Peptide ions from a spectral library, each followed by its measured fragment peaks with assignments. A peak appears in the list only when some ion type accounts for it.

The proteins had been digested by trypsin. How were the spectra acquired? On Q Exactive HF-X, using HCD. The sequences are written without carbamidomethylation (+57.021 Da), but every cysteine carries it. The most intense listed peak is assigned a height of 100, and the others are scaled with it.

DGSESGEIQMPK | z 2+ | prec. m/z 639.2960
101.0726;12 [imm(Q)]
102.0566;14 [imm(E)]
129.1041;43 [y1-H2O]
130.0883;13 [y1-NH3]
145.0630;15 [a2]
147.1149;28 [y1]
173.0581;35 [b2]
187.0742;8 [int(GE)]
189.0897;15 [int(SE-CO)]
199.0741;28 [int(SE-H2O)]
217.0849;26 [int(SE)]
226.1582;12 [y2-H2O]
232.0958;19 [a3]
242.0804;45 [b3-H2O]
242.1535;11 [int(IQ)]
244.1689;100 [y2]
260.0908;39 [b3]
274.1062;16 [int(GSE)]
371.1245;30 [b4-H2O]
375.2111;42 [y3]
458.1553;11 [b5-H2O]
486.2466;8 [y4-NH3]
503.2716;26 [y4]
544.2661;14 [y10-H2O++]
616.3574;30 [y5]
745.4047;11 [y6]
802.4238;59 [y7]
889.4562;95 [y8]
1000.4850;8 [y9-H2O]
1018.4981;24 [y9]
Posterior probability: 99%

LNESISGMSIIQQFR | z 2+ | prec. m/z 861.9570
120.0825;5 [imm(F)]
175.1214;13 [y1]
183.1152;6 [int(SI-H2O)]
200.1417;5 [a2]
201.1261;5 [int(SI)]
211.1102;8 [b2-NH3]
226.0852;4 [int(NE-H2O)]
228.1374;38 [b2]
244.0961;17 [int(NE)]
313.1189;12 [int(NES-H2O)]
322.1915;11 [y2]
331.1294;8 [int(NES)]
340.1542;7 [b3-NH3]
357.1811;21 [b3]
426.2040;27 [b4-H2O]
427.1888;9 [b4-NH3]
444.2150;18 [b4]
450.2518;12 [y3]
529.3033;6 [a5]
539.2899;9 [b5-H2O]
557.3009;4 [b5]
578.3126;25 [y4]
691.3992;26 [y5]
804.4857;11 [y6]
891.5173;36 [y7]
1022.5590;14 [y8]
1079.5797;48 [y9]
1166.6134;100 [y10]
1279.7001;19 [y11]
1366.7311;18 [y12]
1495.7784;7 [y13]
Posterior probability: 99%